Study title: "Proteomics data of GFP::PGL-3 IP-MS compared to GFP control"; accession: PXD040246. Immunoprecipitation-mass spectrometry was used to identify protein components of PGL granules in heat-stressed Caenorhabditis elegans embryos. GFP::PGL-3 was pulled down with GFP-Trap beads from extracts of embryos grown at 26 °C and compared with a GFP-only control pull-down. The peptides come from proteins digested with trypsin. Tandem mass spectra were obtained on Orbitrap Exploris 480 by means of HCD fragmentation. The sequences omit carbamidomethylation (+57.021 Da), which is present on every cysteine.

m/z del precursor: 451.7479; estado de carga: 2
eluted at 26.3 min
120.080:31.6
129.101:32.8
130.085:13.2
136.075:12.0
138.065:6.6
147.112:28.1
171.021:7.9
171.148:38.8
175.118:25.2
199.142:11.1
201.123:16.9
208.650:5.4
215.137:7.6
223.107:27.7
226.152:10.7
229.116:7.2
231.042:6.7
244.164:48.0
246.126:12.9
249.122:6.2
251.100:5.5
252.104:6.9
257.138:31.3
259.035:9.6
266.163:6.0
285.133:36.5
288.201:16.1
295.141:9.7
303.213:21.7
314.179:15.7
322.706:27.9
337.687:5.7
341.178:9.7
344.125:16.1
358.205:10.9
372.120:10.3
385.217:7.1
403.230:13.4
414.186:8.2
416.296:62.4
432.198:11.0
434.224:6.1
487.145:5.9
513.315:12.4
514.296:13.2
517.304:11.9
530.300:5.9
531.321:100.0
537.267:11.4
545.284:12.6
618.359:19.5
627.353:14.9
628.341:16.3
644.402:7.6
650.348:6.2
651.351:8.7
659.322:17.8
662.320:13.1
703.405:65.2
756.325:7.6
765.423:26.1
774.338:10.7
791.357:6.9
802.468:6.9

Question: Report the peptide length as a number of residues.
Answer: It has 7 residues.

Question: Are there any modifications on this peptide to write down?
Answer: No, none to report.

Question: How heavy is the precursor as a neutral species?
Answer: The m/z less the proton mass (1.00728), all multiplied by 2, is 901.481 Da.

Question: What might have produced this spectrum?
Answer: HFFINPK
Probability correct: 99%

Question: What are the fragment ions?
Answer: 147.112 [y1] | 244.164 [y2] | 358.205 [y3] | 618.359 [y5] | 765.423 [y6] | 285.133 [b2] | 432.198 [b3] | 545.284 [b4] | 659.322 [b5] | 129.101 [y1-H2O] | 130.085 [y1-NH3] | 226.152 [y2-H2O] | 341.178 [y3-NH3] | 414.186 [b3-H2O] | 257.138 [a2] | 120.080 [imm. F]

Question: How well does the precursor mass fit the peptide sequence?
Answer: The computed m/z is 451.7478; the error is therefore +0.2 ppm.

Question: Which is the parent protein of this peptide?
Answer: Ubiquitin carboxyl-terminal hydrolase (usp-4, V6CJY2), residues 674 to 680.

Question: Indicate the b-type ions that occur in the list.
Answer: b2, b3, b4 and b5.

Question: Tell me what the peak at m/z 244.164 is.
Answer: At m/z 244.164 the ion is y2, which denotes the last 2 residues (PK), charge 1+.